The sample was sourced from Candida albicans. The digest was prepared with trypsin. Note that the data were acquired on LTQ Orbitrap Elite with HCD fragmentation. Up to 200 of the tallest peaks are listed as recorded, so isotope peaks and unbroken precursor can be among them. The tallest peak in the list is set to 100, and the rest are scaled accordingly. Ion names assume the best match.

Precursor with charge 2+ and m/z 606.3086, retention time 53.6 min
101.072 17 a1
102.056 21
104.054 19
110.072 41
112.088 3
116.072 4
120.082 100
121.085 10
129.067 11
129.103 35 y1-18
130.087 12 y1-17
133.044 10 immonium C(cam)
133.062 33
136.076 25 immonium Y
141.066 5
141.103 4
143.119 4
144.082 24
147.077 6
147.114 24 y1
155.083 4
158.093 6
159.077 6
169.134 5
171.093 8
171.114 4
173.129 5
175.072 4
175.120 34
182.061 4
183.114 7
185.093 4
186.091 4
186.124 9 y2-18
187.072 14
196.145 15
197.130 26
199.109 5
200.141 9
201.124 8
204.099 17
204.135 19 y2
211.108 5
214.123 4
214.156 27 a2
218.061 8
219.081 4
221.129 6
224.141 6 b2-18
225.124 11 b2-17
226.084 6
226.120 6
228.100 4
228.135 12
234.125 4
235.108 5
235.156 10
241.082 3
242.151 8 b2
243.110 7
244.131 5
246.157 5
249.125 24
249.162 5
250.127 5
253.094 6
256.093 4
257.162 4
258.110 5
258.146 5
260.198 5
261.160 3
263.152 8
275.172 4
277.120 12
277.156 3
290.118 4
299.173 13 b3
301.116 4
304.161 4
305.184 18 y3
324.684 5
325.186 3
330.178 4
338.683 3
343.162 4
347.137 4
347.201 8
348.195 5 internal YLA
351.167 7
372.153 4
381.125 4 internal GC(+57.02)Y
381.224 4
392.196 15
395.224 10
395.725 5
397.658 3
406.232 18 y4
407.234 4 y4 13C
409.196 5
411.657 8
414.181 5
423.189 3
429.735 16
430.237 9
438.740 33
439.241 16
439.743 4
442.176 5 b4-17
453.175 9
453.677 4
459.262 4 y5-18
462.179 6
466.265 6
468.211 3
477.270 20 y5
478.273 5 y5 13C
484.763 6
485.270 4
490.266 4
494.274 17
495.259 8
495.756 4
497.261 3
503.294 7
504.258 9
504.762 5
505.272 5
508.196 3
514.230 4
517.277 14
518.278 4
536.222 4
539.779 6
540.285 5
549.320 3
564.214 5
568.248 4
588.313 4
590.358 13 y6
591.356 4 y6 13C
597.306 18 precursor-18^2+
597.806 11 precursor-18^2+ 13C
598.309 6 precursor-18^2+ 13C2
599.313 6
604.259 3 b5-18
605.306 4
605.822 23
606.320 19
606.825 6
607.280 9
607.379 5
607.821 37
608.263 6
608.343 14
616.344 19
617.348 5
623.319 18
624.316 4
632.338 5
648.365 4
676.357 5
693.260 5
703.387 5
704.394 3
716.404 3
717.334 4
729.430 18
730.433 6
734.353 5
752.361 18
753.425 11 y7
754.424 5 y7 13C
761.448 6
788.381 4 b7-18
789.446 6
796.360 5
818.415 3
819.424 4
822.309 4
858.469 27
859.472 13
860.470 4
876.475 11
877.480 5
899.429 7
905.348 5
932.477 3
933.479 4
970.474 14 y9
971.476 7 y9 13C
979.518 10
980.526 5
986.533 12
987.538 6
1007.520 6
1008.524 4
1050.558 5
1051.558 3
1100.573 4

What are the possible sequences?
* QLGC(+57.02)YLATTGK 99%

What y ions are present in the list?
y1, y2, y3, y4, y5, y6, y7 and y9.

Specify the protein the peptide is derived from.
Dolichyl-phosphate-mannose--protein mannosyltransferase 6 (PMT6, Q5A688), residues 553 to 563.

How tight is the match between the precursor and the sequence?
The calculated value is m/z 606.3081, and the resulting error is +0.9 ppm.

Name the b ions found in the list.
b2 and b3.